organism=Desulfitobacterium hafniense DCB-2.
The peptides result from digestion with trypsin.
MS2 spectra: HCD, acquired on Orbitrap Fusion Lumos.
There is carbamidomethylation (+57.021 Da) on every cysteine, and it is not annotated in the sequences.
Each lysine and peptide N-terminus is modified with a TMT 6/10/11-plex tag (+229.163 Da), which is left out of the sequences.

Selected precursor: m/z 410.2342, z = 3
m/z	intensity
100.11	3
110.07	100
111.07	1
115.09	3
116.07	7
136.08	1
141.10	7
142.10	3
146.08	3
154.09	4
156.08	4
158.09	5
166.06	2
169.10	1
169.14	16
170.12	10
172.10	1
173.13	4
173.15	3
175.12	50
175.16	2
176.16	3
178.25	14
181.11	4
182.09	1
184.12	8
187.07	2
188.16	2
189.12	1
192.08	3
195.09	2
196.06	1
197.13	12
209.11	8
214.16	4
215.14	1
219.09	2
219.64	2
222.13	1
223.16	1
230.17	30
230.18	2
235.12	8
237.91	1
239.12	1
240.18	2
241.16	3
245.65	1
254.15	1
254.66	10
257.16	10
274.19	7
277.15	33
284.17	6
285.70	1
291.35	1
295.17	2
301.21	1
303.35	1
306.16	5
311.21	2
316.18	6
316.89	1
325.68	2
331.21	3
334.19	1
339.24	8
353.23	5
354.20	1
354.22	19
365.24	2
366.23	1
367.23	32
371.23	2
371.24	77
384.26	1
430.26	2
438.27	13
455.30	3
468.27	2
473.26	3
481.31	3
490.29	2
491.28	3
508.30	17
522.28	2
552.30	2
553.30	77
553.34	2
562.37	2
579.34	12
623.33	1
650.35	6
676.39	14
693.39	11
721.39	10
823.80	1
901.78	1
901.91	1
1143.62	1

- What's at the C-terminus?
  That is arginine (R).

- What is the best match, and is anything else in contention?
  HADPAHPVR, very high, 99%

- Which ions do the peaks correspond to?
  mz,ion
110.07,imm(H)
371.24,y3
553.30,b3
175.12,y1
277.15,b3^2
367.23,b1
230.17,cleaved tag
354.22,y3-NH3
508.30,y4
169.14,internal PV-CO
676.39,y6
438.27,b2
197.13,internal PV
579.34,y5
693.39,a5
254.66,y4^2
721.39,b5
257.16,y2-NH3
209.11,internal AH
339.24,a1
184.12,b1^2
235.12,internal HP
274.19,y2
141.10,internal PA-CO
650.35,b4
306.16,internal PAH
353.23,y3-H2O
158.09,y1-NH3
181.11,internal AH-CO
491.28,y4-NH3
219.64,b2^2
490.29,y4-H2O
325.68,b4^2
187.07,internal AD
334.19,internal HPV
169.10,internal PA

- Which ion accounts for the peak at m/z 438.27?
  mz=438.27; ion=b2; description=the first 2 residues (HA), charge 1+

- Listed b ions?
  b1, b2, b3, b4 and b5.